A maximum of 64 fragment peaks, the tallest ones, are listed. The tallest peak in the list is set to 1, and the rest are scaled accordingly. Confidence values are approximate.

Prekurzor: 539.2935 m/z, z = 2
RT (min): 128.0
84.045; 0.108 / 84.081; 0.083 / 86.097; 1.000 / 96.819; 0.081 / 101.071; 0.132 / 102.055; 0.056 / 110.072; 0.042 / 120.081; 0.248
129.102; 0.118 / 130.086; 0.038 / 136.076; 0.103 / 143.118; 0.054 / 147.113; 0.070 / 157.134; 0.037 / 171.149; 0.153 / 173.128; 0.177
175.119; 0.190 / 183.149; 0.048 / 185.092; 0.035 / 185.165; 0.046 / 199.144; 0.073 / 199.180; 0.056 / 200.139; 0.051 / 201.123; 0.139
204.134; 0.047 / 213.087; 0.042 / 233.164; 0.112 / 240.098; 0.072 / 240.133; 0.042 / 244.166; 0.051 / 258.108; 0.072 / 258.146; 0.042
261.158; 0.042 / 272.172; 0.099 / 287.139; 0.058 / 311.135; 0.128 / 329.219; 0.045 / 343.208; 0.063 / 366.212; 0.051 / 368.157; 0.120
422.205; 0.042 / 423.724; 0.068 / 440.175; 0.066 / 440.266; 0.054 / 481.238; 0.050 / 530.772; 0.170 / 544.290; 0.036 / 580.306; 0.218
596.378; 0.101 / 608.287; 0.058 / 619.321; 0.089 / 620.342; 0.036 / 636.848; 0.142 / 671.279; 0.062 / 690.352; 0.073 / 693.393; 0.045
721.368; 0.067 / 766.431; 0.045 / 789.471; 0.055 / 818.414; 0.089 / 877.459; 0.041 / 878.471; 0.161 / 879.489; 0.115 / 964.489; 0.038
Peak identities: y1 (147.113), y2 (204.134), y4 (422.205), y5 (608.287), y6 (721.368), y8 (877.459), y9 (964.489), b2 (201.123), b3 (258.146), y1-H2O (129.102), y1-NH3 (130.086), y5-CH4SO (544.290), b3-H2O (240.133), a2 (173.128), imm K-NH3 (84.081), imm L/I (86.097)
Potential peptides:
* ISGVLWAM(ox)GK: confident, 99%
Modified residues: oxidation on M8
Error: +3.3 ppm
Order taken from the database: A7-M8

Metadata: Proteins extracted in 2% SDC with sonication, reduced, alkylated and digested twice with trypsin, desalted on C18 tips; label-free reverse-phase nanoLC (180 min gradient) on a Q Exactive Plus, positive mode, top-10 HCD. Recorded for this sample: organism: Synechococcus; treatment: uninfected. The proteins had been digested by trypsin. Ions fragmented via HCD.